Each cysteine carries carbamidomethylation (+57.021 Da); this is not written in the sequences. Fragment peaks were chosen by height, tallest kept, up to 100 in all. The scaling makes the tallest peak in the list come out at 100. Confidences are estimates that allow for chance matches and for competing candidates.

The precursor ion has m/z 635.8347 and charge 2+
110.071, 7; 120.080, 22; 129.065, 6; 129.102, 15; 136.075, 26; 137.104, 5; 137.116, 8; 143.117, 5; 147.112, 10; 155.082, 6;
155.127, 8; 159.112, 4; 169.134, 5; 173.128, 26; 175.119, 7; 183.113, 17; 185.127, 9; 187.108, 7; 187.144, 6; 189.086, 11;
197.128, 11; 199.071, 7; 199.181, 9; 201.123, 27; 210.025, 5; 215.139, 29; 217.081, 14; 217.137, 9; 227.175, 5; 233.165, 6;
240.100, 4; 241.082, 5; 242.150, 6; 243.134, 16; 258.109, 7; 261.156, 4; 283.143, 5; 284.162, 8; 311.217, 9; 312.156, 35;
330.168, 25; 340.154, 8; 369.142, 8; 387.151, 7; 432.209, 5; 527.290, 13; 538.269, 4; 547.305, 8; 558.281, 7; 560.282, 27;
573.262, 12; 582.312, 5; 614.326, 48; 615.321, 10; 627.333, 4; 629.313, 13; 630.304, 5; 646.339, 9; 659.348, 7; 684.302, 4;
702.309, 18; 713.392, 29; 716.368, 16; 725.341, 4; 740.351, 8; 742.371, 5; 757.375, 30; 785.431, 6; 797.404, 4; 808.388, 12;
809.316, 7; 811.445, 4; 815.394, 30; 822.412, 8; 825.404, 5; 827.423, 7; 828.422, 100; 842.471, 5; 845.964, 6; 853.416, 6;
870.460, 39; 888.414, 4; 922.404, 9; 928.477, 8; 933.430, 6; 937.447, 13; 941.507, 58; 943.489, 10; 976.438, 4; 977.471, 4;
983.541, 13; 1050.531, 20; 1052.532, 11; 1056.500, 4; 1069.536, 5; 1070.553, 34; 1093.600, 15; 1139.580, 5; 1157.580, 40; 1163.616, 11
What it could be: {"LSEIDVSSEGVK[Label:13C(6)15N(2)]": "near certain, 99%"}
Calculated monoisotopic mass: 1269.6544 Da
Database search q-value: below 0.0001
Measured neutral mass: 1269.655 Da
Peaks accounted for:
- 137.116: y1-18
- 155.127: y1
- 173.128: a2
- 183.113: b2-18
- 201.123: b2
- 311.217: y3
- 312.156: b3-18
- 330.168: b3
- 527.290: y5
- 558.281: b5
- 614.326: y6
- 627.333: prec-17^2
- 713.392: y7
- 828.422: y8
- 941.507: y9
- 1052.532: y10-18
- 1070.553: y10
- 1139.580: y11-18
- 1157.580: y11

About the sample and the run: Species: Homo sapiens. The study asks how the stress granule nucleator G3BP1 partitions mRNAs and proteins under arsenite-induced oxidative stress in prostate cancer PC-3 cells. For proteomics, APEX proximity labelling compared heavy SILAC cells expressing APEX-G3BP1 with light SILAC cells expressing empty APEX vector, with or without arsenite. Biotinylated proteins were pulled down with streptavidin and the light and heavy samples were mixed per run. Experimental condition: strain: PC-3; material: cells; extract: streptavidin pull-down of APEX-biotinylated proteins; silac mix: light empty-vector APEX control and heavy APEX-G3BP1. The protein sample was treated with trypsin for digestion. Instrument: Orbitrap Fusion Lumos (fragmentation by HCD).